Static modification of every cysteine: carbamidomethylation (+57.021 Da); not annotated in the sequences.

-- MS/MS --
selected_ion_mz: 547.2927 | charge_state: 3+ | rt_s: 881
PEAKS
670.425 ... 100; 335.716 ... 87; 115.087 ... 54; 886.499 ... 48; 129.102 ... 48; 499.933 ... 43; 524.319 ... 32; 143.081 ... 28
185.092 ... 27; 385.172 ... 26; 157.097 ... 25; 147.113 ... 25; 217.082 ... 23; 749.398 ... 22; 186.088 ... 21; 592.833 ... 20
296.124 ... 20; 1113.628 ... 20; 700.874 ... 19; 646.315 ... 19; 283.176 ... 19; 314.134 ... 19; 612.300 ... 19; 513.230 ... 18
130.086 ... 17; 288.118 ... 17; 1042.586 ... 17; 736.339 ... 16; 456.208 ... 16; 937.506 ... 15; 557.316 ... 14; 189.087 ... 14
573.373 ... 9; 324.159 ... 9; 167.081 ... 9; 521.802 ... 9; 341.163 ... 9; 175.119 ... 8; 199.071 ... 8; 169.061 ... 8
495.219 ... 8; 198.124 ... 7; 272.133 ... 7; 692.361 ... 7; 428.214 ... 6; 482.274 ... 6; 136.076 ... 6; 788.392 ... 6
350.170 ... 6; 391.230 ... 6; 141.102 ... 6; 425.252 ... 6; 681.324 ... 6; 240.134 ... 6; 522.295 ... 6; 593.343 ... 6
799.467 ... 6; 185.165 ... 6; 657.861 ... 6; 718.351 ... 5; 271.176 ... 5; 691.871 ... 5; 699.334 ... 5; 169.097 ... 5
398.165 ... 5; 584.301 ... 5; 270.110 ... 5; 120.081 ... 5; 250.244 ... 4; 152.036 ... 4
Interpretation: AAPSEAAGVSEPGKAAVK
Reliability: secure
Modifications: none
Chemical formula: C70H118N20O25
Calculated mass: 1638.8577 Da
Precursor mass error: -0.9 ppm
Intensity explained: 80%
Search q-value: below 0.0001
Protein match: GTPase Der (der, A0A0H3CA55)
Measured neutral mass: 1638.856 Da
Order not fixed by the main ion series: S4-E5, G8-V9, G13-V17
Peak labels:
y1	147.113
y6	573.373
y7	670.425
y7++	335.716
y8	799.467
y9	886.499
y11	1042.586
y11++	521.802
y12	1113.628
y12++	557.316
y13++	592.833
y15++	700.874
y16++	749.398
y16+++	499.933
b2	143.081
b3	240.134
b5	456.208
y1-H2O	129.102
y1-NH3	130.086
y8-H2O++	391.230
y15-H2O++	691.871
y15-NH3++	692.361
a2	115.087
a5	428.214
internal AP-CO	141.102
internal GV	157.097
internal PS-H2O	167.081
internal AP	169.097
internal PS	185.092
internal SE-CO	189.087
internal SE-H2O	199.071
internal SE	217.082
internal SEA-H2O	270.110
internal KAA	271.176
internal PGK	283.176
internal SEA	288.118
internal PSE-H2O	296.124
internal PSE	314.134
internal APSE	385.172
internal PGKAA	425.252
internal PSEAAG	513.230
internal PGKAAV	524.319

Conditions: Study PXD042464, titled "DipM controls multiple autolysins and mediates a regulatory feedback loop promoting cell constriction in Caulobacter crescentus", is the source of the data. organism=Caulobacter vibrioides. The sample: strain: NA1000 derivative; material: cells; extract: anti-FLAG co-immunoprecipitation after formaldehyde crosslinking. The digest was prepared with trypsin. Acquired on Q Exactive Plus with HCD.